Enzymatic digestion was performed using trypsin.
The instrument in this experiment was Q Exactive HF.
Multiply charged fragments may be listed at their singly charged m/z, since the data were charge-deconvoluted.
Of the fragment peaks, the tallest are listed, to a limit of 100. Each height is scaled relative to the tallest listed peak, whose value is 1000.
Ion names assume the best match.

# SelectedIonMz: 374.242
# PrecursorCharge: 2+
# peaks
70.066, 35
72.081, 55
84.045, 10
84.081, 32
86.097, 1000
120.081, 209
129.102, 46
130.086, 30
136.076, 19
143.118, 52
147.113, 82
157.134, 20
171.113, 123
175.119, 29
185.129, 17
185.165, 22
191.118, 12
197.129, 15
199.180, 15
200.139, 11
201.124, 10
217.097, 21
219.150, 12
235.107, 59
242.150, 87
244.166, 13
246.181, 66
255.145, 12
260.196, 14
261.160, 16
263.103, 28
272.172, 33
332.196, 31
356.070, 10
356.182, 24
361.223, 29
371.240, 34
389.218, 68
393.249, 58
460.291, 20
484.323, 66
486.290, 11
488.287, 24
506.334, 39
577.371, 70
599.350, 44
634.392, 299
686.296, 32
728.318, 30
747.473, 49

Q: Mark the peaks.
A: 147.113 [y_1 +K], 246.181 [y_2 +V], 393.249 [y_3 +F], 506.334 [y_4 +L], 577.371 [y_5 +A], 634.392 [y_6 +G], 171.113 [b_2 +LG], 242.150 [b_3 +A], 129.102 [y_1-H2O], 130.086 [y_1-NH3], 143.118 [a_2], 747.473 [prec], 157.134 [internal-AL-CO], 185.129 [internal-AL], 261.160 [internal-LF], 332.196 [internal-ALF], 389.218 [internal-GALF], 72.081 [V immonium], 84.081 [K-NH3 immonium], 86.097 [L/I immonium], 120.081 [F immonium]

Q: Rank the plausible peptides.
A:
1) LGALFVK, 99%

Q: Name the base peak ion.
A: At m/z 86.097 the ion is L/I immonium, which denotes the immonium ion of leucine or isoleucine.

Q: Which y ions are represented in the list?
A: y1, y2, y3, y4, y5 and y6.